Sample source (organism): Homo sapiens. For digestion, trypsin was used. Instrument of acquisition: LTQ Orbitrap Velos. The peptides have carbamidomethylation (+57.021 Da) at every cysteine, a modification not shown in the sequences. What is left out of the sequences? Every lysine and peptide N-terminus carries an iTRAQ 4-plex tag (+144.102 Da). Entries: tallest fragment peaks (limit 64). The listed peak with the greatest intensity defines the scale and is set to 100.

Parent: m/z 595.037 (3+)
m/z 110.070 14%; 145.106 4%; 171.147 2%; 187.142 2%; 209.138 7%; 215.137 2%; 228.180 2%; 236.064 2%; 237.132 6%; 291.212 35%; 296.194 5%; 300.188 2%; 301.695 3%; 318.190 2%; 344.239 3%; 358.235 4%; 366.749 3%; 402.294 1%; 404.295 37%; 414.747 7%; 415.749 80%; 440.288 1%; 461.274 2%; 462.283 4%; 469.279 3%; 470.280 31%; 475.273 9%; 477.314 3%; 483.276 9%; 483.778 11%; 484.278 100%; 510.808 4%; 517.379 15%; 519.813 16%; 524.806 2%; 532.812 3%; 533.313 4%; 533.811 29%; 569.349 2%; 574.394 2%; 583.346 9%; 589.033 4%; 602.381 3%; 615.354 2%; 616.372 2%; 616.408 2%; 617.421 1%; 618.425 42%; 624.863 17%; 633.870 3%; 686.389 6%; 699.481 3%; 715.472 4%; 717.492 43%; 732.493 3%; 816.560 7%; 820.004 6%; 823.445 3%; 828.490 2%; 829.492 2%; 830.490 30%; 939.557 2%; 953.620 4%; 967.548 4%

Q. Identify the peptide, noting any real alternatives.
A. ANKLDHVVTIIK, probability 99%

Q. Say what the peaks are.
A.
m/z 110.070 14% H immonium; 145.106 4% whole tag; 171.147 2% none; 187.142 2% int(TI-CO); 209.138 7% int(HV-CO); 215.137 2% int(TI); 228.180 2% none; 236.064 2% none; 237.132 6% int(HV); 291.212 35% y1; 296.194 5% none; 300.188 2% int(VVT); 301.695 3% b3^2; 318.190 2% none; 344.239 3% none; 358.235 4% b4^2; 366.749 3% none; 402.294 1% none; 404.295 37% y2; 414.747 7% none; 415.749 80% b5^2; 440.288 1% none; 461.274 2% none; 462.283 4% none; 469.279 3% none; 470.280 31% none; 475.273 9% b6-H2O^2; 477.314 3% y7^2; 483.276 9% none; 483.778 11% none; 484.278 100% b6^2; 510.808 4% none; 517.379 15% y3; 519.813 16% none; 524.806 2% b7-H2O^2; 532.812 3% none; 533.313 4% none; 533.811 29% b7^2; 569.349 2% none; 574.394 2% none; 583.346 9% b8^2; 589.033 4% parent-H2O^3; 602.381 3% b3; 615.354 2% int(NKLD); 616.372 2% none; 616.408 2% none; 617.421 1% none; 618.425 42% y4; 624.863 17% b9-H2O^2; 633.870 3% b9^2; 686.389 6% none; 699.481 3% y5-H2O; 715.472 4% none; 717.492 43% y5; 732.493 3% none; 816.560 7% y6; 820.004 6% none; 823.445 3% none; 828.490 2% none; 829.492 2% none; 830.490 30% b5; 939.557 2% a6; 953.620 4% y7; 967.548 4% b6

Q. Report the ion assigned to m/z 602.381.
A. m/z 602.381 = b3; the first 3 residues (ANK), charge 1+.

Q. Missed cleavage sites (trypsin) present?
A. 1, on the C-terminal side of K3.